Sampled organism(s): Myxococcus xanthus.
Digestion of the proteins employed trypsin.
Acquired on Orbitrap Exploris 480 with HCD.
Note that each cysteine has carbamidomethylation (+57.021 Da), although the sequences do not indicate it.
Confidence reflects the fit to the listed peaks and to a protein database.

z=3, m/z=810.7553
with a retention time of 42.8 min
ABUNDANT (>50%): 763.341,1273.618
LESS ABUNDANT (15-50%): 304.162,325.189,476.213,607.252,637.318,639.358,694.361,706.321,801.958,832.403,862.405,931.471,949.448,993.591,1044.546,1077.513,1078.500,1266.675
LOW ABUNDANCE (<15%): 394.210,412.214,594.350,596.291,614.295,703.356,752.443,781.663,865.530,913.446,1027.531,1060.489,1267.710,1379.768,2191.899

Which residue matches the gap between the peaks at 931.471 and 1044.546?
Difference 113.075, in line with leucine or isoleucine (L/I) (residue mass 113.084).

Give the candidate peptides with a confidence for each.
{"EVWQAFAVLLPVQSVGVMGDER": "confident"}

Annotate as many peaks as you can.
304.16 is y2, 325.19 is internal PVQ, 476.21 is y4, 596.29 is b5-H2O, 607.25 is y5, 614.30 is b5, 637.32 is y12 2+, 706.32 is y6, 763.34 is y7, 832.40 is b7, 862.41 is y8, 913.45 is b8-H2O, 931.47 is b8, 949.45 is y9, 1027.53 is b9-NH3, 1044.55 is b9, 1060.49 is y10-NH3, 1077.51 is y10, 1273.62 is y12

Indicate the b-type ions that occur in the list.
b5, b7, b8 and b9.

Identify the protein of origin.
GMP synthase [glutamine-hydrolyzing] (guaA, A0AAE6G0N5), residues 435 to 456.

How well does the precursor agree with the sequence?
The error is +1.1 ppm relative to the theoretical m/z of 810.7544.